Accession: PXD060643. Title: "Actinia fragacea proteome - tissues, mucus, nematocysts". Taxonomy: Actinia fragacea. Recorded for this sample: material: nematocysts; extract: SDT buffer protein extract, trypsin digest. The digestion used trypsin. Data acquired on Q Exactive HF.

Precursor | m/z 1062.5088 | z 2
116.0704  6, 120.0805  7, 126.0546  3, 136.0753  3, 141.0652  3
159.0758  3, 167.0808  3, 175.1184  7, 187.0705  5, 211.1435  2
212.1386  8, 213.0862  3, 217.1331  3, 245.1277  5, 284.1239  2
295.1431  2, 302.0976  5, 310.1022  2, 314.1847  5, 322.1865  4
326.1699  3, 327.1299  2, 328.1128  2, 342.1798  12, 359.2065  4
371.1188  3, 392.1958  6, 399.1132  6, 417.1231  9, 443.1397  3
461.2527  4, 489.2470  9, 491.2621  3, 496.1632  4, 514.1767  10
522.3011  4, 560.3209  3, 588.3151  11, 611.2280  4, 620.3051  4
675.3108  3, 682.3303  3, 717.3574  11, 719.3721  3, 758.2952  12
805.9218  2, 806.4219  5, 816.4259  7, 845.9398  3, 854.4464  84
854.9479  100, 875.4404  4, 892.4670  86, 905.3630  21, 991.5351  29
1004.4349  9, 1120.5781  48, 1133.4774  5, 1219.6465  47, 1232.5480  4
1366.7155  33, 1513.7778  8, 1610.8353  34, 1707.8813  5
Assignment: ADDDPPFFVEVPLC(+57.02)SIFR [confident, 99%]
Modified residues: carbamidomethylation on C14; Mass error: -0.2 ppm; Matched intensity: 91%; Cleavages seen: 14 of 17; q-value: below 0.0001; Protein match: phosphatidylinositol-3,5-bisphosphate 3-phosphatase (LOC116307419, A0A6P8J1X9); Position in protein: 75-92
Interpreted peaks: 854.9479: y14²⁺ M+1; 892.4670: y7; 854.4464: y14²⁺; 1120.5781: y9; 1219.6465: y10; 1610.8353: y13; 1366.7155: y11; 991.5351: y8; 905.3630: b8; 758.2952: b7; 342.1798: PPF internal; 717.3574: PPFFVE internal; 588.3151: PPFFV internal; 514.1767: b5; 1004.4349: b9; 489.2470: PPFF internal; 417.1231: b4; 1513.7778: y12; 120.0805: immonium F; 175.1184: y1; 392.1958: PFF internal; 399.1132: b4-H2O; 1133.4774: b10; 302.0976: b3; 245.1277: PF internal; 1707.8813: y14; 187.0705: b2; 611.2280: b6; 322.1865: y2; 1232.5480: b11; 620.3051: PFFVE internal; 875.4404: y7-NH3; 496.1632: b5-H2O; 522.3011: y4; 845.9398: y14-NH3²⁺; 326.1699: EVP internal; 719.3721: PFFVEV internal; 217.1331: PF-CO internal; 159.0758: a2; 682.3303: y5; 443.1397: DDDP internal; 491.2621: PFFV internal; 213.0862: DP internal; 805.9218: y13²⁺; 211.1435: PL internal; 295.1431: FF internal; 328.1128: DDP internal